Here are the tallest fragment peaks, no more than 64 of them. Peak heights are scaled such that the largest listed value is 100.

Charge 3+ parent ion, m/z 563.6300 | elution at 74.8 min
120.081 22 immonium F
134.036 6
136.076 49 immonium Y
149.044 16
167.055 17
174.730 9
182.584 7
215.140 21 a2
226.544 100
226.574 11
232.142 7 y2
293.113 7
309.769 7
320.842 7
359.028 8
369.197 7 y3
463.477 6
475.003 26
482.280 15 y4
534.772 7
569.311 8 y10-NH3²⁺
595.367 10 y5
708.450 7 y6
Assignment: ELYEQGFNLILHGR
Estimated probability: 90%
Other possibilities: none found
Calculated monoisotopic mass: 1687.8682 Da | Precursor mass error: -0.0 ppm | Intensity explained: 38% | Bonds covered: 5 of 13 | Source protein: NAD-binding protein (FOMPIDRAFT_46859, S8DXV1) | Precursor neutral mass: 1687.868 Da | Order taken from the database: E1-N8, G13-R14

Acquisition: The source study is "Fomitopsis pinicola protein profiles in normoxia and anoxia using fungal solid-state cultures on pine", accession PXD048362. Sampled organism(s): Fomitopsis pinicola. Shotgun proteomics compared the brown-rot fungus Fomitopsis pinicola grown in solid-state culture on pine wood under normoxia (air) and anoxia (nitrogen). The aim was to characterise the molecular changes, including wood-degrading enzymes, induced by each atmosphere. The protease here was trypsin. The instrument in this experiment was Orbitrap Exploris 480.